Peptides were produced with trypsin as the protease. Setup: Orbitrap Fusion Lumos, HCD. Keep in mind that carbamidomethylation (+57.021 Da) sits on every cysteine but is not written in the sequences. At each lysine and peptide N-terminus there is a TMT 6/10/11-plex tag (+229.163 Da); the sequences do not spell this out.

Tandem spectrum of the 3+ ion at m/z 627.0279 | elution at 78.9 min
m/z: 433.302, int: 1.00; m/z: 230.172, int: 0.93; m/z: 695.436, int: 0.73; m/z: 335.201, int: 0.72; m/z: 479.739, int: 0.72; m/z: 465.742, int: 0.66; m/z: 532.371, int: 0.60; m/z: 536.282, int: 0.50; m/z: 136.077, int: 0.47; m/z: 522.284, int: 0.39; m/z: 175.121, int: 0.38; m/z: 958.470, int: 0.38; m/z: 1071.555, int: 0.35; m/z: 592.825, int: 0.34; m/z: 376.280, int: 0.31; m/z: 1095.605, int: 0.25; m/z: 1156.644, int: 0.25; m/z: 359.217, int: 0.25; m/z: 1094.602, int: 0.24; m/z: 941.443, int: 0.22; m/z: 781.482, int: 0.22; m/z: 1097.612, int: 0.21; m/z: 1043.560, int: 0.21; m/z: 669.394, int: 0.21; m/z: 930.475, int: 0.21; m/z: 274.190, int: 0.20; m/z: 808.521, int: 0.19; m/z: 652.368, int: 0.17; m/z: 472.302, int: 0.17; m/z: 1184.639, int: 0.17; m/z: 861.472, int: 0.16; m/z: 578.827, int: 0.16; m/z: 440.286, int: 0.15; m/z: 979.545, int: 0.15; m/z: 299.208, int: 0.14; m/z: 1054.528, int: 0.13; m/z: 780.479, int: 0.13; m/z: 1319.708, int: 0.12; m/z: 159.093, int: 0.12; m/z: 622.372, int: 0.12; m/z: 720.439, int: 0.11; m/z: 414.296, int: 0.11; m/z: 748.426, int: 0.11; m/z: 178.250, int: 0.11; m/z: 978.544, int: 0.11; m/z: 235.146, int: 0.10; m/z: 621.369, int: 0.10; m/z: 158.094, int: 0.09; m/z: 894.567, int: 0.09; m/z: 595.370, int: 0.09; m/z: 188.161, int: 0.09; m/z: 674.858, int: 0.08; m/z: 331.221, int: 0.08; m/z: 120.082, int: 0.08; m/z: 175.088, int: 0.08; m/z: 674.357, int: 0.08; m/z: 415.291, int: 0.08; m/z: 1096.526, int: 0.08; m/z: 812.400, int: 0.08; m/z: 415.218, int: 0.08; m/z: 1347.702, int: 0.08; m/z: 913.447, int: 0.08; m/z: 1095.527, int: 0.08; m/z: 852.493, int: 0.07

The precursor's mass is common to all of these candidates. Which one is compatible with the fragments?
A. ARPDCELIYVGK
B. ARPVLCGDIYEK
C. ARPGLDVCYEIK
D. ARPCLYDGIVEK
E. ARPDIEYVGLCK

ARPDCELIYVGK (A).

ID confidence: high, 99%
Interpreted peaks:
ion	m/z
Y immonium	136.077
tag ion	230.172
b4++	335.201
y1	376.280
b5++	415.218
y2-H2O	415.291
y2	433.302
b2-NH3	440.286
b6++	479.739
y3	532.371
b7++	536.282
b8++	592.825
b4-NH3	652.368
b4	669.394
b9++	674.357
b9++ M+1	674.858
y4	695.436
y5	808.521
b5-NH3	812.400
a6	930.475
b6-NH3	941.443
b6	958.470
a7	1043.560
b7-NH3	1054.528
b7	1071.555
a8	1156.644
b8	1184.639
a9	1319.708
b9	1347.702